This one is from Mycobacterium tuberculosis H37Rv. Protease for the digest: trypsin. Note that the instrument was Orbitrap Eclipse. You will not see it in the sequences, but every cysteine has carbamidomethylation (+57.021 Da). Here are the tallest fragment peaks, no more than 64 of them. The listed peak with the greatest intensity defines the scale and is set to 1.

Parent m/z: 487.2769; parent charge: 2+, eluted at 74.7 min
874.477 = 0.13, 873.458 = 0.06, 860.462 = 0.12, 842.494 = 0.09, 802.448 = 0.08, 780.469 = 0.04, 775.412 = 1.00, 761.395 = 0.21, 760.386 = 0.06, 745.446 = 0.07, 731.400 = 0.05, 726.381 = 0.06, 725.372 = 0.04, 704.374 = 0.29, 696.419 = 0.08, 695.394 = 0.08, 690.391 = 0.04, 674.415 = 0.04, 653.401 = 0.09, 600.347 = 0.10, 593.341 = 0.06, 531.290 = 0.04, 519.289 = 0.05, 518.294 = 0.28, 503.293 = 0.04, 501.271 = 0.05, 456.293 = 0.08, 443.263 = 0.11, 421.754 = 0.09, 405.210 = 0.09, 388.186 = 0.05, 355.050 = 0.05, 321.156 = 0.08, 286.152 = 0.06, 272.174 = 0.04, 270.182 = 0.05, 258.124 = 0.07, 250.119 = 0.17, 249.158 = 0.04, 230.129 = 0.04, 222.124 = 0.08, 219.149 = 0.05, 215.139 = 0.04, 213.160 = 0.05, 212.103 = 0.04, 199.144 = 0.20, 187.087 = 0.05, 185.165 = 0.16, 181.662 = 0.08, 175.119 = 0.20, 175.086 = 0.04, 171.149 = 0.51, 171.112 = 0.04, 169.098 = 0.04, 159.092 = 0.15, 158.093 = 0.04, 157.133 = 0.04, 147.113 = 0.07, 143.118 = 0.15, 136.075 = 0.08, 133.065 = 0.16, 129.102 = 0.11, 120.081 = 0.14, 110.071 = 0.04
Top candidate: VVAWLTER - 99%
Elemental formula: C45H72N12O12; Share of listed intensity explained: 50%; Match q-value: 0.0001; Observed mass: 972.539 Da
Peak annotations: 775.412: y(6), 171.149: a(2), 704.374: y(5), 518.294: y(4), 199.144: b(2), 175.119: y(1), 159.092: imm(W), 143.118: int(VA-CO), 874.477: y(7), 405.210: y(3), 258.124: int(AW), 286.152: y(2)-H2O, 270.182: b(3), 501.271: y(4)-NH3, 388.186: y(3)-NH3, 230.129: int(AW-CO), 158.093: y(1)-NH3, 171.112: int(VA), 215.139: int(LT)